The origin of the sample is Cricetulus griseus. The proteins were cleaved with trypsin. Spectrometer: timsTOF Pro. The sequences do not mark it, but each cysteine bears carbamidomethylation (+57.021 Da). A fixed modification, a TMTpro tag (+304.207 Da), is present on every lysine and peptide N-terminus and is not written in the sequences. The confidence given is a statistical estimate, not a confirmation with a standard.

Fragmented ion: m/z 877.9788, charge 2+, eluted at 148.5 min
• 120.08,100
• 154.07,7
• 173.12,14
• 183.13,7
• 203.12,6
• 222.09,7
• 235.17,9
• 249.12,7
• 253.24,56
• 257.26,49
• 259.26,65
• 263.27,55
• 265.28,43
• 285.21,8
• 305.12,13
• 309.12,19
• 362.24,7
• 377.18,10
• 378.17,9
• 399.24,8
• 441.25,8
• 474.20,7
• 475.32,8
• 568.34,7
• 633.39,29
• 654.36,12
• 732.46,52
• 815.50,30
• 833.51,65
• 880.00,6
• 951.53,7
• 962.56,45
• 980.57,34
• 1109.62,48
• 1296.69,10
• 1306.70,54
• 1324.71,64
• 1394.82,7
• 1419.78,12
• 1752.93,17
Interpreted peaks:
- 120.08: imm. F
- 249.12: internal TF
- 362.24: b1
- 378.17: internal TFE
- 475.32: b2
- 633.39: b4
- 732.46: b5
- 815.50: b6-H2O
- 833.51: b6
- 962.56: b7-H2O
- 980.57: b7
- 1109.62: b8
- 1306.70: b10-H2O
- 1324.71: b10
- 1419.78: b11-H2O
Sequence: GIGTVTFEQSIEAV
Confidence in the match: very high, 99%
Modifications: only the fixed ones
Chemical formula: C72[13C]7H128N16[15N]2O26
Calculated mass: 1753.9423 Da
Precursor mass error: +0.4 ppm
Share of listed intensity explained: 55%
Bonds covered: 8 of 13
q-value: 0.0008
Stretches of unproven order: G3-T4, Q9-S10, I11-V14